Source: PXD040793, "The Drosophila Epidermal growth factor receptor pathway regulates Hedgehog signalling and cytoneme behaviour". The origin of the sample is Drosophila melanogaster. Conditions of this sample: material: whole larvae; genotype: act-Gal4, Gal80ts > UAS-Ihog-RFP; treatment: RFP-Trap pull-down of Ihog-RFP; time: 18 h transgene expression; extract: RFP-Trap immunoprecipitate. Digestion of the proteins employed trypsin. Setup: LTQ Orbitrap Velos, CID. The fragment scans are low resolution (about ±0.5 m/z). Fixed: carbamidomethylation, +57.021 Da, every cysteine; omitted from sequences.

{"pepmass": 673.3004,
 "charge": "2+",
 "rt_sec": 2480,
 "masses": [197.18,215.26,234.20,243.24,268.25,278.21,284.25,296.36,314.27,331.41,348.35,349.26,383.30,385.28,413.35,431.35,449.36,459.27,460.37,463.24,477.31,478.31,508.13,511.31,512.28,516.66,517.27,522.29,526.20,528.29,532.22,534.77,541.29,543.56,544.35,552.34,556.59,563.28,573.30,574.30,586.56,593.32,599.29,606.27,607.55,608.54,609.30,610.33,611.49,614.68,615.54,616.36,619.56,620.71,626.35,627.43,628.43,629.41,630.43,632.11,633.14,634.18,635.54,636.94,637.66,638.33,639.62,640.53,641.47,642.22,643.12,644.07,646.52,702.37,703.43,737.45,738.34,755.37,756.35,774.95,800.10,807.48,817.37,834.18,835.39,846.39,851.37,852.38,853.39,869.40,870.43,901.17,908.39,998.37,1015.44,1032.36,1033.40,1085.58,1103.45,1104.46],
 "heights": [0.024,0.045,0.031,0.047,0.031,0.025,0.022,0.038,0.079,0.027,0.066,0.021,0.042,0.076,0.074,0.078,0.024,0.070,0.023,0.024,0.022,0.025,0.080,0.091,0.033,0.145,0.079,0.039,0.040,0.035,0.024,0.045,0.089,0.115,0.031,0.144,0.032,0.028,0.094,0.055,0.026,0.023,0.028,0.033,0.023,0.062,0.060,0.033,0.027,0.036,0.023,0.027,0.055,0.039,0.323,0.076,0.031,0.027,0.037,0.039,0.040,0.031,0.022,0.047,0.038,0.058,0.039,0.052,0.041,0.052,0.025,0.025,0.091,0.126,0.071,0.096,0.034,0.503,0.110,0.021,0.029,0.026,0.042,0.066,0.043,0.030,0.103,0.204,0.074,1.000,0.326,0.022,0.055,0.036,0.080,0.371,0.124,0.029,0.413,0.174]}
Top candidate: ELAYNEDYNSK - 99%
Mods: none
Formula: C58H84N14O23
Calculated mass: 1344.5834 Da
Error: +2.1 ppm
Explained intensity: 65%
Protein: Trypsin theta (thetaTry, P42278)
Location: 106-116
Taxon: Drosophila melanogaster
Measured neutral mass: 1344.586 Da
Order not fixed by the main ion series: E1-L2, S10-K11
Marked peaks: 215.26 (a2), 234.20 (y2), 243.24 (b2), 314.27 (b3), 348.35 (y3), 449.36 (a4), 459.27 (b4-H2O), 460.37 (b4-H2O isotope), 477.31 (b4), 511.31 (y4), 512.28 (y4 isotope), 516.66 (y8^2), 552.34 (y9^2), 573.30 (b5-H2O), 626.35 (y5), 627.43 (y5 isotope), 702.37 (b6-H2O), 737.45 (y6-H2O), 755.37 (y6), 756.35 (y6 isotope), 817.37 (b7-H2O), 851.37 (y7-H2O), 852.38 (y7-NH3), 853.39 (y7-NH3 isotope), 869.40 (y7), 870.43 (y7 isotope), 998.37 (b8), 1015.44 (y8-NH3), 1032.36 (y8), 1033.40 (y8 isotope), 1085.58 (y9-H2O), 1103.45 (y9), 1104.46 (y9 isotope)